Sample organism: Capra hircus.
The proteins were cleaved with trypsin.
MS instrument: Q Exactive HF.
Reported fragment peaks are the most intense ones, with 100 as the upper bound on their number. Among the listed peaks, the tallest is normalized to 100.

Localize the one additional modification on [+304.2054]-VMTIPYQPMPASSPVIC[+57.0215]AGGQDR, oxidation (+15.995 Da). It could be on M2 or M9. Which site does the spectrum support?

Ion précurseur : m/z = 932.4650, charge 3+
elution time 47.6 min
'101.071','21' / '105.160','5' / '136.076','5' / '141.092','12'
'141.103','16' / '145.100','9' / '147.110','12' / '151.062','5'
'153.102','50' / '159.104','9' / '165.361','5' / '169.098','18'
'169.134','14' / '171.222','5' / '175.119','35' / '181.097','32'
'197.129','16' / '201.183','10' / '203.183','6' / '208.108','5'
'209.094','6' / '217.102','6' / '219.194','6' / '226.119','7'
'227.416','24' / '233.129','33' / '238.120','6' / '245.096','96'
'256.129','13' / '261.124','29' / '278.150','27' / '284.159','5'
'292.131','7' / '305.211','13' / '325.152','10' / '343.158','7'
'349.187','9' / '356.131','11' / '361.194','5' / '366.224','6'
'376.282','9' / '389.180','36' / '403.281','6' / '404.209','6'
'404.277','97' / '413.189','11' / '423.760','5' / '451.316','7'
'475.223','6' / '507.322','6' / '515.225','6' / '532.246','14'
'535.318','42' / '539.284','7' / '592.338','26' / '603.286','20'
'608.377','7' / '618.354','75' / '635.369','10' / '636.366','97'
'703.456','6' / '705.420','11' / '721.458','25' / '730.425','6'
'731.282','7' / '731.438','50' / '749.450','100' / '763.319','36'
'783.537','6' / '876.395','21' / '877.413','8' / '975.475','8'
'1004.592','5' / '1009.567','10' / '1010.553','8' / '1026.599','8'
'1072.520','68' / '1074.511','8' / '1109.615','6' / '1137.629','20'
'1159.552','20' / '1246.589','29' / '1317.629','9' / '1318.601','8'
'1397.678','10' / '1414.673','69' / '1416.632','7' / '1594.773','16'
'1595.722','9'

With the modification on M9 there is a fit to b2 at 535.318, b3 at 636.366 and b4 at 749.450; with it on M2 there is not. So it is M9: [+304.2054]-VMTIPYQPM[+15.9949]PASSPVIC[+57.0215]AGGQDR.

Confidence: 99%
Annotation: y1 = 175.119, y4 = 475.223, y4 2+ = 238.120, y5 = 532.246, y6 = 603.286, y7 = 763.319, y8 = 876.395, y9 = 975.475, y10 = 1072.520, y11 = 1159.552, y12 = 1246.589, y13 = 1317.629, y14 = 1414.673, b1 = 404.277, b2 = 535.318, b3 = 636.366, b4 = 749.450, b6 = 1009.567, b7 = 1137.629, y5-NH3 = 515.225, y16-CH4SO = 1594.773, b3-H2O = 618.354, b4-H2O = 731.438, a1 = 376.282, a2 = 507.322, a3 = 608.377, a4 = 721.458, internal PA-CO = 141.103, internal PA = 169.098, internal PV-CO = 169.134, internal PV = 197.129, internal PM[+15.9949]-CO = 217.102, internal QP = 226.119, internal PY-CO = 233.129, internal PM[+15.9949] = 245.096, internal PAS = 256.129, internal PY = 261.124, internal SPV = 284.159, internal YQ = 292.131, internal PASS = 343.158, internal PYQ = 389.180, internal PM[+15.9949]PA = 413.189, internal PASSPV = 539.284, imm. Q = 101.071, imm. Y = 136.076, whole tag = 305.211